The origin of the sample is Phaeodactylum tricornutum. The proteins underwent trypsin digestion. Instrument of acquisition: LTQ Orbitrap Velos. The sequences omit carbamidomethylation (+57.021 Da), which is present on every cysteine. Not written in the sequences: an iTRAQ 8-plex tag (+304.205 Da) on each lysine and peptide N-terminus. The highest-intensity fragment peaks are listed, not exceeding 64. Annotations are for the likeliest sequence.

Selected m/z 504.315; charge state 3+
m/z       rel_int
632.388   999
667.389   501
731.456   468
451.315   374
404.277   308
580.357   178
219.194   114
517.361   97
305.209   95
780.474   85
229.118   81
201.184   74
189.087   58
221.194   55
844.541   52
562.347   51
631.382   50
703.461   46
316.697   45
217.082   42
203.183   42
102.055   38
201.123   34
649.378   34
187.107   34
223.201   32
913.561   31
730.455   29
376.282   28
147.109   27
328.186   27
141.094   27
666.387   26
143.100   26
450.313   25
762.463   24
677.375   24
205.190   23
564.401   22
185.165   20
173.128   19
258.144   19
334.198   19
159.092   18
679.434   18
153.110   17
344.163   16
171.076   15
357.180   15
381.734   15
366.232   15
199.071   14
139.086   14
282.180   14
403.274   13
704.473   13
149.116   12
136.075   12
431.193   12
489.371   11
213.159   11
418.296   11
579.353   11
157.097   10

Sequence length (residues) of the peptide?
8 amino acid residues.

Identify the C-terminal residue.
K, that is, lysine.

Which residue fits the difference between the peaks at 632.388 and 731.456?
The gap equals 99.068 and corresponds to valine (V), which has a residue mass of 99.068.

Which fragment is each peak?
b3 (632.388); y3 (667.389); b4 (731.456); y1 (451.315); b1 (404.277); y2 (580.357); b2 (517.361); intact tag (305.209); y4 (780.474); internal-ID (229.118); internal-SE-CO (189.087); b5 (844.541); y2-H2O (562.347); a4 (703.461); internal-SE (217.082); E immonium (102.055); internal-LS (201.123); y3-H2O (649.378); b6-H2O (913.561); a1 (376.282); internal-IDV (328.186); y4-H2O (762.463); internal-VL-CO (185.165); internal-LS-CO (173.128); y3++ (334.198); y4-H2O++ (381.734); internal-SE-H2O (199.071); a2 (489.371); internal-VL (213.159)

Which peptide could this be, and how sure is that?
VIDVLSEK 0.99

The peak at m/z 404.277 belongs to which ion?
The ion b1 accounts for m/z 404.277: the first residue (V), charge 1+.

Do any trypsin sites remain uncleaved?
Count: 0.

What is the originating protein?
RNA helicase (PHATRDRAFT_27821, B7G0R3), residues 148 to 155.